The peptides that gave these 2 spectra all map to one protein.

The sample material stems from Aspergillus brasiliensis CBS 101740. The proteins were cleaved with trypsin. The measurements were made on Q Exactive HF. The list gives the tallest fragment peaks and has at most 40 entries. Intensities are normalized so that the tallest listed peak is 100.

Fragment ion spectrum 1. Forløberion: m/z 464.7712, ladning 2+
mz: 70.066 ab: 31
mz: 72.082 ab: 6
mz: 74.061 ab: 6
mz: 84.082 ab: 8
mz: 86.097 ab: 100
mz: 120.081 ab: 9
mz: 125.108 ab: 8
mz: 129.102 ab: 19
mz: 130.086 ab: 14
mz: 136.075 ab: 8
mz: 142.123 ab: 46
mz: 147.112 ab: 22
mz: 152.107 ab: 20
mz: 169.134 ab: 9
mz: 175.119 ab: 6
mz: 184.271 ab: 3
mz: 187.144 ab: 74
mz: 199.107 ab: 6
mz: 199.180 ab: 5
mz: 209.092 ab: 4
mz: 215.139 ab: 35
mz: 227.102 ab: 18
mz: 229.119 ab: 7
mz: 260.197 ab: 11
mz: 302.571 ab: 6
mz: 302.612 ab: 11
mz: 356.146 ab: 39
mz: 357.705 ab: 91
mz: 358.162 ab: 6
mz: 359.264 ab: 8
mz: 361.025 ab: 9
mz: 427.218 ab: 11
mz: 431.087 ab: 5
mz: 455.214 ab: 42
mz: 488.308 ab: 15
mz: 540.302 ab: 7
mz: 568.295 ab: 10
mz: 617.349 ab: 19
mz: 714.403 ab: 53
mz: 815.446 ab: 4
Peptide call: LTPEEVLK [high]
Peak annotations: imm. P at 70.07 | imm. V at 72.08 | imm. T at 74.06 | imm. K-NH3 at 84.08 | imm. L/I at 86.10 | y1-H2O at 129.10 | y1-NH3 at 130.09 | y1 at 147.11 | a2 at 187.14 | internal TP at 199.11 | internal PE-H2O at 209.09 | b2 at 215.14 | internal PE at 227.10 | internal EV at 229.12 | y2 at 260.20 | internal PEE at 356.15 | y6 2+ at 357.71 | internal EEV at 358.16 | y3 at 359.26 | internal PEEV at 455.21 | y4 at 488.31 | internal PEEVL at 568.30 | y5 at 617.35 | y6 at 714.40 | y7 at 815.45

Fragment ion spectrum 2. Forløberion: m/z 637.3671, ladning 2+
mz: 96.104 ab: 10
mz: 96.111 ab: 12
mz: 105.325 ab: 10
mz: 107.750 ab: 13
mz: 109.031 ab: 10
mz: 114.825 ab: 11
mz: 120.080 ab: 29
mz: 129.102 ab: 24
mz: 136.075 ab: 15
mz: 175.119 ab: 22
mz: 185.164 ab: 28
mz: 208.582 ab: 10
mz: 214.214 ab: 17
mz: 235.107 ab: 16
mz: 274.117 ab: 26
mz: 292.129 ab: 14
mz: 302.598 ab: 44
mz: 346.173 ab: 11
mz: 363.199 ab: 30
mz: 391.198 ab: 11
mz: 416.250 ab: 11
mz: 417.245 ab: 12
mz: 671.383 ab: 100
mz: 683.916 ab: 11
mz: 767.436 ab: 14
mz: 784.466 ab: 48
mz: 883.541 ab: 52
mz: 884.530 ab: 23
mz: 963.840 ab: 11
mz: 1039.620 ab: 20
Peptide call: FSGVVLPGQTLR [high]
Peak annotations: imm. F at 120.08 | y1 at 175.12 | b2 at 235.11 | b3-H2O at 274.12 | b3 at 292.13 | b4 at 391.20 | y6 at 671.38 | y7-NH3 at 767.44 | y7 at 784.47 | y8 at 883.54 | y10 at 1039.62

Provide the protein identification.
Peroxisomal hydratase-dehydrogenase-epimerase (ASPBRDRAFT_36029, A0A1L9UYQ0).

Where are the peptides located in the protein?
LTPEEVLK (558-565), FSGVVLPGQTLR (851-862).

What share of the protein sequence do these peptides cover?
2% coverage, from 20 of 901 residues.